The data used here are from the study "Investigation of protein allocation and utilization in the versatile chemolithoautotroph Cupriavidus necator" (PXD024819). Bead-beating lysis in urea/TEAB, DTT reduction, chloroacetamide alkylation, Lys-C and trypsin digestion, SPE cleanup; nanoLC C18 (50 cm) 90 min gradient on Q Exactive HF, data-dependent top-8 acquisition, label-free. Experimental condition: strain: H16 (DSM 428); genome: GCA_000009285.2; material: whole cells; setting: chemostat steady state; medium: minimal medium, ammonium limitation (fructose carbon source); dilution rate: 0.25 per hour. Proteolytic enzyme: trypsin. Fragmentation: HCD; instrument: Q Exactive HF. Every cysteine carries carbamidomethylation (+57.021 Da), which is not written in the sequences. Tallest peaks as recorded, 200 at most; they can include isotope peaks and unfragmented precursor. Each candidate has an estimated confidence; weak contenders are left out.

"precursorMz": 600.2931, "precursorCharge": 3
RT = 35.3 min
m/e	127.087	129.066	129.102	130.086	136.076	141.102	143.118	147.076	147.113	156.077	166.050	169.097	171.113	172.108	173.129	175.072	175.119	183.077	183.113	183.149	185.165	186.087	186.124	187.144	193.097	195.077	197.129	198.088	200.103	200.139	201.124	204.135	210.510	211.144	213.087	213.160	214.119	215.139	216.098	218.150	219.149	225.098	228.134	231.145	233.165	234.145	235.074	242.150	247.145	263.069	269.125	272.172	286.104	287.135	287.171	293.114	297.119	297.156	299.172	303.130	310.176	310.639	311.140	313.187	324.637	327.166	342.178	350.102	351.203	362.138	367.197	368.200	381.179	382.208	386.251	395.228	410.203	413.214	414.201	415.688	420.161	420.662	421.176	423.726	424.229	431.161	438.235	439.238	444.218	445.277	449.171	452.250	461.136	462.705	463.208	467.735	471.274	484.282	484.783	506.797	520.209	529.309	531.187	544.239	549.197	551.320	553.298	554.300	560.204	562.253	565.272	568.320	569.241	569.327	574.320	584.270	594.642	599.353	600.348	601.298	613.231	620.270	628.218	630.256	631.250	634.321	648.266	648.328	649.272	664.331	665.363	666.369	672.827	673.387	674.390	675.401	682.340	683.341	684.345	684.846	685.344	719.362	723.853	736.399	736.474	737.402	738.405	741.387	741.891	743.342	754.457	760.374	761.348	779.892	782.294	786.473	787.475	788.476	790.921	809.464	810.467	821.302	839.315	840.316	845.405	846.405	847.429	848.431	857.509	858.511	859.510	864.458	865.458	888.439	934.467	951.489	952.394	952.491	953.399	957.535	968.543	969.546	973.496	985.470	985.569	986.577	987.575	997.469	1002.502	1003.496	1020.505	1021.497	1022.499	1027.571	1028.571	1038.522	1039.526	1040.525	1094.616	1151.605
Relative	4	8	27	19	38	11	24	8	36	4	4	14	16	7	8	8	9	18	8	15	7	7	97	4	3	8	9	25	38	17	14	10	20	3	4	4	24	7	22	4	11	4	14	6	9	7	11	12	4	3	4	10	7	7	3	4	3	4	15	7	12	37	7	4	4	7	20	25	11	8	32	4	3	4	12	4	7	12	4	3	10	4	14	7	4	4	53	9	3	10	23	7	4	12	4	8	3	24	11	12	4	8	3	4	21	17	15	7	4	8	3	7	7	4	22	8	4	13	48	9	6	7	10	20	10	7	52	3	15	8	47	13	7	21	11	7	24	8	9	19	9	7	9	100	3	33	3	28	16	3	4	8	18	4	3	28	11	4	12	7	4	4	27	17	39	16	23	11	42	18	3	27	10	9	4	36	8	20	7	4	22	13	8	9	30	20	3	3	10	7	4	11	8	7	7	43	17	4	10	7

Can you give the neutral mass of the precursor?
Result 1797.857 Da; calc: (m/z − 1.00728) × 3.

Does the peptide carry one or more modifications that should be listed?
Yes - oxidation on M4.

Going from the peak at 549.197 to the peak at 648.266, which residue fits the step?
A gap of 99.069 fits valine (V), residue mass 99.068.

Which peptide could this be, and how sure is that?
1. AQSM[+15.9949]DVLSSQANIAGYK (almost certain, 99%)

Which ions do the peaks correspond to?
129.102 -> y1-H2O, 130.086 -> y1-NH3, 136.076 -> immonium Y, 147.076 -> y2-NH3^2+, 147.113 -> y1, 172.108 -> a2, 183.077 -> b2-NH3, 200.103 -> b2, 242.150 -> int. IAG, 269.125 -> b3-H2O, 287.135 -> b3, 299.172 -> int. ANI, 303.130 -> int. SSQ, 310.176 -> y2, 350.102 -> int. SM[+15.9949]D, 362.138 -> int. M[+15.9949]DV, 367.197 -> y3, 368.200 -> y3 isotope, 438.235 -> y4, 439.238 -> y4 isotope, 449.171 -> int. SM[+15.9949]DV, 467.735 -> y9-NH3^2+, 531.187 -> b5-H2O, 549.197 -> b5, 551.320 -> y5, 584.270 -> b6-CH4SO, 620.270 -> a6, 630.256 -> b6-H2O, 648.266 -> b6, 649.272 -> b6 isotope, 665.363 -> y6, 666.369 -> y6 isotope, 736.399 -> y7, 737.402 -> y7 isotope, 738.405 -> y7 2nd isotope, 743.342 -> b7-H2O, 761.348 -> b7, 847.429 -> y8-NH3, 848.431 -> y8-NH3 isotope, 864.458 -> y8, 865.458 -> y8 isotope, 934.467 -> y9-NH3, 951.489 -> y9, 952.491 -> y9 isotope, 1020.505 -> y10-H2O, 1021.497 -> y10-NH3, 1022.499 -> y10-NH3 isotope, 1038.522 -> y10, 1039.526 -> y10 isotope, 1040.525 -> y10 2nd isotope, 1151.605 -> y11
Likely interfering peptide: NVQALVENLAK/2 at m/z 599.84, with 214.119 -> b2, 218.150 -> y2, 342.178 -> b3, 413.214 -> b4, 445.277 -> y4, 574.320 -> y5, 673.387 -> y6, 786.473 -> y7, 857.509 -> y8, 985.569 -> y9